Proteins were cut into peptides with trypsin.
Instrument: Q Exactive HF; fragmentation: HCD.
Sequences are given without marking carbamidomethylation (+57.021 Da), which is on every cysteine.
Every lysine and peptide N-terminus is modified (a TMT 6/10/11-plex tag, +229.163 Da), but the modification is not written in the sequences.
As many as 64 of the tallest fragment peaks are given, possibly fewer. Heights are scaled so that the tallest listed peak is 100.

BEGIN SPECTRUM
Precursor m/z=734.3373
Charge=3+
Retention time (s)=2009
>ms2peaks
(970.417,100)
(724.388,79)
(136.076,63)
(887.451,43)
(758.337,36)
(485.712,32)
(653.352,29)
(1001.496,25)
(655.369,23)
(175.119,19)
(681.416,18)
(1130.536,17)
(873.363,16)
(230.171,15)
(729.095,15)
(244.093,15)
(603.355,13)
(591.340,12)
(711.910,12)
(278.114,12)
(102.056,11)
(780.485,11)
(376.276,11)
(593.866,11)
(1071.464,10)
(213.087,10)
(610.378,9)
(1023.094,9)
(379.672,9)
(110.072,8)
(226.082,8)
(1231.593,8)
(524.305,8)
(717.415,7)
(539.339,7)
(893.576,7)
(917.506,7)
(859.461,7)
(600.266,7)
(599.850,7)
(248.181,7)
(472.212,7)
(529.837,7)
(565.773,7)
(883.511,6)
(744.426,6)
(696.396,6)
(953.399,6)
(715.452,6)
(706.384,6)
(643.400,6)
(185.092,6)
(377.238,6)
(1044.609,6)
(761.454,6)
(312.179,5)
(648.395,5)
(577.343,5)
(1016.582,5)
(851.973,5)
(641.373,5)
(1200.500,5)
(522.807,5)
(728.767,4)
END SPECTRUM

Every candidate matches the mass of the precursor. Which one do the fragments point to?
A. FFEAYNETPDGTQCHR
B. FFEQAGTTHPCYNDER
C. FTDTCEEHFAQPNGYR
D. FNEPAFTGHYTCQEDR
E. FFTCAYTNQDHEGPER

Selected: A, FFEAYNETPDGTQCHR. The counts of b and y ions that match are 19 for A, 4 for B, 2 for C, 2 for D and 3 for E.

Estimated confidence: almost certain, 99%
Matched peaks: 970.417 is y8; 724.388 is b4; 136.076 is immonium Y; 887.451 is b5; 758.337 is y6; 485.712 is y8++; 653.352 is b3; 1001.496 is b6; 175.119 is y1; 1130.536 is b7; 873.363 is y7; 230.171 is cleaved tag; 244.093 is int NE; 278.114 is int YN; 102.056 is immonium E; 1071.464 is y9; 213.087 is int PD; 379.672 is y6++; 110.072 is immonium H; 226.082 is int NE-H2O; 1231.593 is b8; 524.305 is b2; 859.461 is a5; 600.266 is y4; 472.212 is y3; 696.396 is a4; 953.399 is y8-NH3; 185.092 is int PD-CO; 377.238 is b1; 312.179 is y2; 1200.500 is y10